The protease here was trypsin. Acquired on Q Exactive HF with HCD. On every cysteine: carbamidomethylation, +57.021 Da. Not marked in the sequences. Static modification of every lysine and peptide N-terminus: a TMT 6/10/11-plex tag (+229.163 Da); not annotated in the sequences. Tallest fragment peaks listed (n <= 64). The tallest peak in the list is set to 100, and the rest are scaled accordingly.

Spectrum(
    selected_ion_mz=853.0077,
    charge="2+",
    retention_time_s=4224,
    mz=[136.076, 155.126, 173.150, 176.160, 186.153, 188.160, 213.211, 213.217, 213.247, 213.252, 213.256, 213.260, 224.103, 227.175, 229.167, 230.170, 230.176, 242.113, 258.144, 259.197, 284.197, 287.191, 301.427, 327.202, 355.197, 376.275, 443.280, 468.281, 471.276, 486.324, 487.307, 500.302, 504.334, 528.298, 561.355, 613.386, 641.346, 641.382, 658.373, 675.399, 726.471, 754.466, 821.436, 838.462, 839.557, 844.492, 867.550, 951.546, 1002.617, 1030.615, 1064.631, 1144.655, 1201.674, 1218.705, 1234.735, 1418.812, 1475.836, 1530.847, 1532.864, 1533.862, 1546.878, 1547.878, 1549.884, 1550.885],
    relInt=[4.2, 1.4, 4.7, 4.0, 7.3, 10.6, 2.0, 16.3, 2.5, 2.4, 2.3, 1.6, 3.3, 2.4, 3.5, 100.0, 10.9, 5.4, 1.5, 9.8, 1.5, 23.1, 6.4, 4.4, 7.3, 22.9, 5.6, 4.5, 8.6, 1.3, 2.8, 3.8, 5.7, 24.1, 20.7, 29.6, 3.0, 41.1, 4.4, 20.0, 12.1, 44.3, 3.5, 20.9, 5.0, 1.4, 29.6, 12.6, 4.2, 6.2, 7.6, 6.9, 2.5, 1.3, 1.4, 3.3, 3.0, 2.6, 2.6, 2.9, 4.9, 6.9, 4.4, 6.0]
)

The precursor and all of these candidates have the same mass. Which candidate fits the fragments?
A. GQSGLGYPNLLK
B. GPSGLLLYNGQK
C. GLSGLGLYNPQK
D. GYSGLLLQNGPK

Chosen: B (GPSGLLLYNGQK).

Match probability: 99%
Peaks accounted for:
y1 376.275
y2 504.334
y3 561.355
y4 675.399
y5 838.462
y6 951.546
y7 1064.631
y9 1234.735
y11 1418.812
b1 287.191
b3 471.276
b4 528.298
b5 641.382
b6 754.466
b7 867.550
b8 1030.615
b9 1144.655
b10 1201.674
y2-H2O 486.324
y2-NH3 487.307
y4-NH3 658.373
y5-NH3 821.436
a1 259.197
a3 443.280
a4 500.302
a5 613.386
a6 726.471
a7 839.557
a8 1002.617
prec-NH3^2+ 844.492
int. PSG-H2O 224.103
int. LL 227.175
int. PSG 242.113
int. SGL 258.144
int. GLL 284.197
int. PSGL 355.197
int. PSGLL 468.281
immonium Y 136.076
tag ion 230.170